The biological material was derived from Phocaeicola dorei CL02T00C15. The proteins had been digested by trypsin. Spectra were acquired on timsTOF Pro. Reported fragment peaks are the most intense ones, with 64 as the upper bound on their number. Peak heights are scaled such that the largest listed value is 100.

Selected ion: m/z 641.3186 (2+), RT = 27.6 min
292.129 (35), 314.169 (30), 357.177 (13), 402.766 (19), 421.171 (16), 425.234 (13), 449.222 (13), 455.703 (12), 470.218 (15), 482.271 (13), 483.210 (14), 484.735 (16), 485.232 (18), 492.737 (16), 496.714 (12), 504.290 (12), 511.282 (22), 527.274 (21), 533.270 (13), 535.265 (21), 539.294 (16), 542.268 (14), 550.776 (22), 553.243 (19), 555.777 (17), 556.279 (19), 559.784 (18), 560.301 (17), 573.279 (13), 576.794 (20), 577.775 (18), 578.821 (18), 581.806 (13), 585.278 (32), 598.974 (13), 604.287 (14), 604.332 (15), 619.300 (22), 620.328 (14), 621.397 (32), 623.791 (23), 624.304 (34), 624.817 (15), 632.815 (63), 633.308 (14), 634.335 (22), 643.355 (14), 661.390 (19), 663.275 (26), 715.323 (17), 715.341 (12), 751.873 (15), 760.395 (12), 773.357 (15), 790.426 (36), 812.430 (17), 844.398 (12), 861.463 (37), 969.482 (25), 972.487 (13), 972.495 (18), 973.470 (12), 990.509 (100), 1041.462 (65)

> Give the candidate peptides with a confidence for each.
YQEAENTVSLK (prob. 0.98)

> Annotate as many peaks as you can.
| m/z | ion |
|---|---|
| 292.129 | b2 |
| 421.171 | b3 |
| 550.776 | y10-H2O^2 |
| 559.784 | y10^2 |
| 632.815 | parent-NH3^2 |
| 661.390 | y6 |
| 790.426 | y7 |
| 861.463 | y8 |
| 972.495 | y9-H2O |
| 973.470 | y9-NH3 |
| 990.509 | y9 |

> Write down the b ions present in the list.
b2 and b3.